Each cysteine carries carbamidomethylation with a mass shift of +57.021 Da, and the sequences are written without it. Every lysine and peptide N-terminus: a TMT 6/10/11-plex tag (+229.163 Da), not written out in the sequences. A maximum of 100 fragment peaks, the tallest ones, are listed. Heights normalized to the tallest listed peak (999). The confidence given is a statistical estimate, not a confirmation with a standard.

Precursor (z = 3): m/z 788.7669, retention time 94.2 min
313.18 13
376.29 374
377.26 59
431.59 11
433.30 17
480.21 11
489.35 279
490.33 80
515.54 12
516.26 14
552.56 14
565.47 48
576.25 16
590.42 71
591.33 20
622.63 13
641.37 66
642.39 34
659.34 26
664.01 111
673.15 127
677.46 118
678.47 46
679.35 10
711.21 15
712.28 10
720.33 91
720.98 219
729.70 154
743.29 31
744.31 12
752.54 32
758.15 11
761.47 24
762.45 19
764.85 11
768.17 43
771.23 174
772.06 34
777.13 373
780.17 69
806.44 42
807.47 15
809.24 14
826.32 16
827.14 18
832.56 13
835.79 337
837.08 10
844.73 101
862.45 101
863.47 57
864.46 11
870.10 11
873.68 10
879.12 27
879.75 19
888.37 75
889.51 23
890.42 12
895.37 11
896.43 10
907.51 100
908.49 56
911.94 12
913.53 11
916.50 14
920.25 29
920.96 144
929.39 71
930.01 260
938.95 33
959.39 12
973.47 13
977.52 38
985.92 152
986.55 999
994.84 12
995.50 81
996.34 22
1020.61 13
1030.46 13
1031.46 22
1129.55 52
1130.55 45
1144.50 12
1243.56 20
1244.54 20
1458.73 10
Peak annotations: y1 at 376.29 | y2 at 489.35 | y3 at 590.42 | y4 at 677.46 | y5 at 806.44 | y6 at 907.51 | b6 at 862.45 | b9 at 1129.55 | b9^2 at 565.47 | b10 at 1243.56 | b11^2 at 673.15 | b12^2 at 729.70 | b13^2 at 780.17 | b14^2 at 844.73 | b11-H2O^2 at 664.01 | b12-H2O^2 at 720.33 | b14-H2O^2 at 835.79 | b15-H2O^2 at 879.12 | b16-H2O^2 at 929.39 | b17-H2O^2 at 985.92 | y1 M+1 at 377.26 | y2 M+1 at 490.33 | y3 M+1 at 591.33 | y4 M+1 at 678.47 | y5 M+1 at 807.47 | b6 M+1 at 863.47 | y6 M+1 at 908.49 | b9 M+1 at 1130.55 | b10 M+1 at 1244.54
Leading candidate: QM(+15.99)ASQAPAVNTLTESTLK, near certain, 99%
Molecular formula: C95[13C]8H176N24[15N]2O34S
Calculated monoisotopic mass: 2363.2772 Da
Mass error: +0.7 ppm
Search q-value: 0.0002
Source protein: Nuclear pore complex protein Nup214 (NUP214, P35658)
Residues whose order the peaks leave open: Q1-A6, P7-V9

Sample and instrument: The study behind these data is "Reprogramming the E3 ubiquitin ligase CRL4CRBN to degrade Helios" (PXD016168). organism=Homo sapiens. Sample conditions: run type: fraction series; strain: Jurkat; material: cells; health: T-cell acute lymphoblastic leukemia cell line; time: 4 hours; tmt channels: vehicle (DMSO) x3, ALV1 1 µM, ALV2 1 µM; fraction: 5. The proteins had been digested by trypsin. Instrument: Orbitrap Fusion Lumos; fragmentation: CID. Low-resolution MS/MS; allow 0.5 m/z on fragment masses.